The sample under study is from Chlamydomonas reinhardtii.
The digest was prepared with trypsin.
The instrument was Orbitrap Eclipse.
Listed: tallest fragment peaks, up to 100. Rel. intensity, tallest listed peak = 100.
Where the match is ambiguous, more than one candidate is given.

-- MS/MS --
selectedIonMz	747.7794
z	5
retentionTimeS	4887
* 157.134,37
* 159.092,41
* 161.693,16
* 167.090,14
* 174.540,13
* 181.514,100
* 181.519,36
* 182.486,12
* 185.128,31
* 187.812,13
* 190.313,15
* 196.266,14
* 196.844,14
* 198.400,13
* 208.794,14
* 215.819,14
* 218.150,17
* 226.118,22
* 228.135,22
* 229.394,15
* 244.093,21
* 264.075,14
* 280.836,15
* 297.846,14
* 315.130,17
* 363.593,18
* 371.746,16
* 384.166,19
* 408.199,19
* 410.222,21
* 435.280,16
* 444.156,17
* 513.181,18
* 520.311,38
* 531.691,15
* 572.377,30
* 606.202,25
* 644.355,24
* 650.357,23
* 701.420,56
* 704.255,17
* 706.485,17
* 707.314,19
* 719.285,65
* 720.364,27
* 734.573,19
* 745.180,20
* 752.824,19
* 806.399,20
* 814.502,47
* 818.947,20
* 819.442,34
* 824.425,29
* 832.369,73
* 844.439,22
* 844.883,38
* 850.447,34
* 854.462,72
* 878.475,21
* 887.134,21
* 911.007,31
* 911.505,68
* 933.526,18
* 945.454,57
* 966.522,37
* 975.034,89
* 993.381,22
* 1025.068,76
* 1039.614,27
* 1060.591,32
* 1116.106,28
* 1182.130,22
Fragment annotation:
  218.150 y2
  572.377 y5
  701.420 y6
  814.502 y7
  1039.614 y9
  520.311 y9++
  818.947 y14++
  854.462 y15++
  911.007 y16++
  975.034 y17++
  650.357 y17+++
  185.128 b2
  719.285 b6
  832.369 b7
  945.454 b8
  966.522 y17-NH3++
  157.134 a2
  315.130 int(DQA)
  408.199 int(AQAH)
  159.092 Imm-W
  819.442 y14++ M+1
Match: AIDC(+57.02)C(+57.02)VLLNQWDQAVQLAQAHNFPQIEQLLAK (very likely)
Modified residues: carbamidomethylation on C4 and carbamidomethylation on C5 | Calculated monoisotopic mass: 3733.8709 Da | Intensity explained: 42% | Bonds covered: 13 of 31 | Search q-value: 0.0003 | Protein: Intraflagellar transport protein 121 (CHLRE_11g475000v5, A8JFR3) | Position in protein: 877-908 | Organism: Chlamydomonas reinhardtii | Measured neutral mass: 3733.861 Da | Stretches of unproven order: A1-I2, D3-V6, N9-V15, Q19-F23, P24-Q25, Q28-L30, A31-K32